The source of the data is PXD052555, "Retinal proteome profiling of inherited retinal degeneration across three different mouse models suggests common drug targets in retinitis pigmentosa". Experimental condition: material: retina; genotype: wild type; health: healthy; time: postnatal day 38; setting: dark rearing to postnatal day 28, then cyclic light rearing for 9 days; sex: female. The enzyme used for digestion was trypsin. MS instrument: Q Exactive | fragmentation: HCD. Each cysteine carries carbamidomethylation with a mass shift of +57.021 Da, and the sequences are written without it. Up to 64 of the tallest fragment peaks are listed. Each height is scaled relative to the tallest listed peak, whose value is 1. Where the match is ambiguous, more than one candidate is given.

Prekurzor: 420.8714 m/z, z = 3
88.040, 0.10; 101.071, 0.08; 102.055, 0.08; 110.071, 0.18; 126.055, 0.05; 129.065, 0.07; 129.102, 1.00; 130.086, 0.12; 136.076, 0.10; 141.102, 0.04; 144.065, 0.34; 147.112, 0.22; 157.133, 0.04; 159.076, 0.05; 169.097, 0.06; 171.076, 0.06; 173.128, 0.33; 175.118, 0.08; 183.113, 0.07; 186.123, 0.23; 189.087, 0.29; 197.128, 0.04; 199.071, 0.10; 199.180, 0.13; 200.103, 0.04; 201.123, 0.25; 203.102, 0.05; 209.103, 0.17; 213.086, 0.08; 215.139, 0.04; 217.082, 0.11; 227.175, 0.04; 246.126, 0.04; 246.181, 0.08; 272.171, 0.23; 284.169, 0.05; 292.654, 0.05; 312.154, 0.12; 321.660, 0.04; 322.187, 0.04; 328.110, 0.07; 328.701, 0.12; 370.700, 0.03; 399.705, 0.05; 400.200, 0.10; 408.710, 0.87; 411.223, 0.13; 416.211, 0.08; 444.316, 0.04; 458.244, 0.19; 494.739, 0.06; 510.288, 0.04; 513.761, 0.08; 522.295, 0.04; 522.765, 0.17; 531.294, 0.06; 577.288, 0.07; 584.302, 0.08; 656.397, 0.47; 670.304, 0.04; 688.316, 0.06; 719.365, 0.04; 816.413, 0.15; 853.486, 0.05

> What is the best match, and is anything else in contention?
- DTEVPGRCQAK | 0.99

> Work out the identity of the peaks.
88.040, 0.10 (a1); 101.071, 0.08 (immonium Q); 102.055, 0.08 (immonium E); 110.071, 0.18 (unassigned); 126.055, 0.05 (unassigned); 129.065, 0.07 (unassigned); 129.102, 1.00 (y1-H2O); 130.086, 0.12 (y1-NH3); 136.076, 0.10 (unassigned); 141.102, 0.04 (unassigned); 144.065, 0.34 (unassigned); 147.112, 0.22 (y1); 157.133, 0.04 (unassigned); 159.076, 0.05 (unassigned); 169.097, 0.06 (unassigned); 171.076, 0.06 (unassigned); 173.128, 0.33 (unassigned); 175.118, 0.08 (unassigned); 183.113, 0.07 (unassigned); 186.123, 0.23 (unassigned); 189.087, 0.29 (a2); 197.128, 0.04 (unassigned); 199.071, 0.10 (b2-H2O); 199.180, 0.13 (unassigned); 200.103, 0.04 (unassigned); 201.123, 0.25 (y2-NH3); 203.102, 0.05 (unassigned); 209.103, 0.17 (unassigned); 213.086, 0.08 (unassigned); 215.139, 0.04 (unassigned); 217.082, 0.11 (b2); 227.175, 0.04 (unassigned); 246.126, 0.04 (unassigned); 246.181, 0.08 (unassigned); 272.171, 0.23 (unassigned); 284.169, 0.05 (unassigned); 292.654, 0.05 (unassigned); 312.154, 0.12 (unassigned); 321.660, 0.04 (unassigned); 322.187, 0.04 (unassigned); 328.110, 0.07 (b3-H2O); 328.701, 0.12 (unassigned); 370.700, 0.03 (unassigned); 399.705, 0.05 (unassigned); 400.200, 0.10 (y7-NH3^2+); 408.710, 0.87 (y7^2+); 411.223, 0.13 (unassigned); 416.211, 0.08 (unassigned); 444.316, 0.04 (unassigned); 458.244, 0.19 (y8^2+); 494.739, 0.06 (unassigned); 510.288, 0.04 (unassigned); 513.761, 0.08 (y9-H2O^2+); 522.295, 0.04 (unassigned); 522.765, 0.17 (y9^2+); 531.294, 0.06 (unassigned); 577.288, 0.07 (unassigned); 584.302, 0.08 (unassigned); 656.397, 0.47 (unassigned); 670.304, 0.04 (internal PGRCQA); 688.316, 0.06 (unassigned); 719.365, 0.04 (y6); 816.413, 0.15 (y7); 853.486, 0.05 (unassigned)